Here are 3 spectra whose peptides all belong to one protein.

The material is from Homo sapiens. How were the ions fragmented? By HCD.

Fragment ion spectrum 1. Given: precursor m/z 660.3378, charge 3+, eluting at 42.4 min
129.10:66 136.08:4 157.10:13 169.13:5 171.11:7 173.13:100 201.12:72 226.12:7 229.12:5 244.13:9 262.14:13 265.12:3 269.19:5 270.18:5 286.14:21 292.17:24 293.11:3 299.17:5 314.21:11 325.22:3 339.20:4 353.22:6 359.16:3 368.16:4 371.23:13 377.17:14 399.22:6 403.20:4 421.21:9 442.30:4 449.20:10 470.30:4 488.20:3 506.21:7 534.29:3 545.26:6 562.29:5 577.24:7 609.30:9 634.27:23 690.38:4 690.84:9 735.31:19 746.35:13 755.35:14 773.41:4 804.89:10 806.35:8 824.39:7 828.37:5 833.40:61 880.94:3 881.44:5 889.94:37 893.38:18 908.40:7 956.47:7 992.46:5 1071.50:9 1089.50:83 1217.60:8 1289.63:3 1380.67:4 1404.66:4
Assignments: 262.14 -> y2 +KD, 377.17 -> y3 +D, 506.21 -> y4 +E, 634.27 -> y6 +GA, 735.31 -> y7 +T, 368.16 -> y7 2+, 806.35 -> y8 +A, 893.38 -> y9 +S, 992.46 -> y10 +V, 1089.50 -> y11 +P, 545.26 -> y11 2+, 1217.60 -> y12 +K, 609.30 -> y12 2+, 1380.67 -> y13 +Y, 690.84 -> y13 2+, 755.35 -> y14 2+ +E, 804.89 -> y15 2+ +V, 833.40 -> y16 2+ +G, 889.94 -> y17 2+ +I, 201.12 -> b2 +SL, 314.21 -> b3 +I, 371.23 -> b4 +G, 470.30 -> b5 +V, 244.13 -> y2-H2O, 359.16 -> y3-H2O, 488.20 -> y4-H2O, 1071.50 -> y11-H2O, 746.35 -> y14-H2O 2+, 824.39 -> y16-H2O 2+, 880.94 -> y17-H2O 2+, 353.22 -> b4-H2O, 173.13 -> a2, 442.30 -> a5, 129.10 -> internal GV-CO, 157.10 -> internal GV, 171.11 -> internal IG, 229.12 -> internal VE, 265.12 -> internal EY-CO, 270.18 -> internal IGV, 286.14 -> internal GVE, 292.17 -> internal YK, 293.11 -> internal EY, 325.22 -> internal KPV, 399.22 -> internal IGVE, 403.20 -> internal EYK-H2O, 421.21 -> internal EYK, 449.20 -> internal GVEY, 136.08 -> imm Y, 881.44 -> y17-H2O 2+ isotope
Best candidate: SLIGVEYKPVSATGAEDKD, very high

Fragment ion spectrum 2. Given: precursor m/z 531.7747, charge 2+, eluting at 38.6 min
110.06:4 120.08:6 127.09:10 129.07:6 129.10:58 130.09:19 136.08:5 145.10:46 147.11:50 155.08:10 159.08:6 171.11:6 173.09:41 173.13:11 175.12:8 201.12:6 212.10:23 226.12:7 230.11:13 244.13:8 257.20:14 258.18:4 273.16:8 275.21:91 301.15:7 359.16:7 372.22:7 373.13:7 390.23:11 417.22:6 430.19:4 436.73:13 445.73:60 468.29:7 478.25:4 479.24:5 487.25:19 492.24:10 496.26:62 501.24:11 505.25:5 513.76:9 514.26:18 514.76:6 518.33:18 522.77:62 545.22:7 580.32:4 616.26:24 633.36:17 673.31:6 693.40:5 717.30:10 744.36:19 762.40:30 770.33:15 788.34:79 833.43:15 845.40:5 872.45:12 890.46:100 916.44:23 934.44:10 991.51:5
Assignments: 147.11 -> y1 +K, 275.21 -> y2 +K, 390.23 -> y3 +D, 518.33 -> y4 +K, 633.36 -> y5 +D, 762.40 -> y6 +E, 833.43 -> y7 +A, 417.22 -> y7 2+, 890.46 -> y8 +G, 445.73 -> y8 2+, 991.51 -> y9 +T, 496.26 -> y9 2+, 173.09 -> b2 +AT, 230.11 -> b3 +G, 301.15 -> b4 +A, 430.19 -> b5 +E, 545.22 -> b6 +D, 673.31 -> b7 +K, 788.34 -> b8 +D, 916.44 -> b9 +K, 129.10 -> y1-H2O, 130.09 -> y1-NH3, 257.20 -> y2-H2O, 258.18 -> y2-NH3, 372.22 -> y3-H2O, 872.45 -> y8-H2O, 436.73 -> y8-H2O 2+, 487.25 -> y9-H2O 2+, 155.08 -> b2-H2O, 212.10 -> b3-H2O, 770.33 -> b8-H2O, 145.10 -> a2, 273.16 -> a4, 522.77 -> precursor-H2O 2+, 129.07 -> internal GA, 159.08 -> internal TG, 244.13 -> internal DK, 359.16 -> internal DKD, 373.13 -> internal GAED
Best candidate: ATGAEDKDKK, very high

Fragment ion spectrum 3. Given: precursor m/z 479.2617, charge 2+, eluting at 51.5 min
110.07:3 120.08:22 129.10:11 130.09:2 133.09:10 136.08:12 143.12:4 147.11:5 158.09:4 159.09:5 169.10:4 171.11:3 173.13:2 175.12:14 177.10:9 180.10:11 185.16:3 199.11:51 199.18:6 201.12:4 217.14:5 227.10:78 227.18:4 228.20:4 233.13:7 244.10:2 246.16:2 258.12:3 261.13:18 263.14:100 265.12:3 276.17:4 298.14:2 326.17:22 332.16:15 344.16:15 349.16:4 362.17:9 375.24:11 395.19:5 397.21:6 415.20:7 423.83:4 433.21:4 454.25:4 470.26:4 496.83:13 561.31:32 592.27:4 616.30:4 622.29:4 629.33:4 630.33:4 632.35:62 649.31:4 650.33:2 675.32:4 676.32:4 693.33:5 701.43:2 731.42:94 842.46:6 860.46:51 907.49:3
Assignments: 175.12 -> y1 +R, 276.17 -> y2 +T, 375.24 -> y3 +V, 561.31 -> y4 +W, 632.35 -> y5 +A, 731.42 -> y6 +V, 860.46 -> y7 +E, 227.10 -> b2 +PE, 326.17 -> b3 +V, 397.21 -> b4 +A, 158.09 -> y1-NH3, 842.46 -> y7-H2O, 199.11 -> a2, 470.26 -> precursor-H2O 2+, 143.12 -> internal VA-CO, 171.11 -> internal VA, 173.13 -> internal VT-CO, 201.12 -> internal VT, 258.12 -> internal AW, 159.09 -> imm W
Best candidate: PEVAWVTR, very high

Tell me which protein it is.
Bifunctional glutamate/proline--tRNA ligase (EPRS1, P07814).